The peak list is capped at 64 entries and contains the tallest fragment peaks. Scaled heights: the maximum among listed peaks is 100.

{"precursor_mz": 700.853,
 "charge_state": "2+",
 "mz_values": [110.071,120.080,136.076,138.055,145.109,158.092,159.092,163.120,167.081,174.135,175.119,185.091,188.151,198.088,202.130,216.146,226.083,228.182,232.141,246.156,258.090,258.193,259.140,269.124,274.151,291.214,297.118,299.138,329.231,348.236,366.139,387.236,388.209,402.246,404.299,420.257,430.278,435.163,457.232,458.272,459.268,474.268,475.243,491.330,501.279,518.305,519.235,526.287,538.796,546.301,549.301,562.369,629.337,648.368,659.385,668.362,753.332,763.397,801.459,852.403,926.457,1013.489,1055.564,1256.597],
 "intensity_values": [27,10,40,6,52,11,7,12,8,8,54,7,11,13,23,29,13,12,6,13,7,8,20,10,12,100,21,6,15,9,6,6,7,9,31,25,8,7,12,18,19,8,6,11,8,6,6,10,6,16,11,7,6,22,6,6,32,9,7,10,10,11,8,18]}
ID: [iTRAQ4plex]-GWSYDVEEK[iTRAQ4plex] - high
Mods: an iTRAQ 4-plex tag on the N-terminus and an iTRAQ 4-plex tag on K9; Chemical formula: C58[13C]6H93N13[15N]2O20; Theoretical neutral mass: 1399.6863 Da; Bonds covered: 8 of 8; Protein: NADH dehydrogenase [ubiquinone] iron-sulfur protein 4, mitochondrial (Ndufs4, Q9CXZ1); Precursor neutral mass: 1399.691 Da; Termini: one end was not made by the enzyme; Stretches of unproven order: none
Marked peaks: y1 = 291.214 | y2 = 420.257 | y3 = 549.301 | y4 = 648.368 | y5 = 763.397 | y6 = 926.457 | y7 = 1013.489 | b1 = 202.130 | b2 = 388.209 | b3 = 475.243 | b5 = 753.332 | b6 = 852.403 | y2-H2O = 402.246 | b3-H2O = 457.232 | a1 = 174.135 | Imm-Y = 136.076 | Imm-W = 159.092 | whole tag = 145.109

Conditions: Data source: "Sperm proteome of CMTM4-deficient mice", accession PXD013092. Origin (species): Mus musculus. Recorded for this sample: material: sperm; itraq mix: Cmtm4 knockout and wild type. enzyme=trypsin. Instrument: Q Exactive.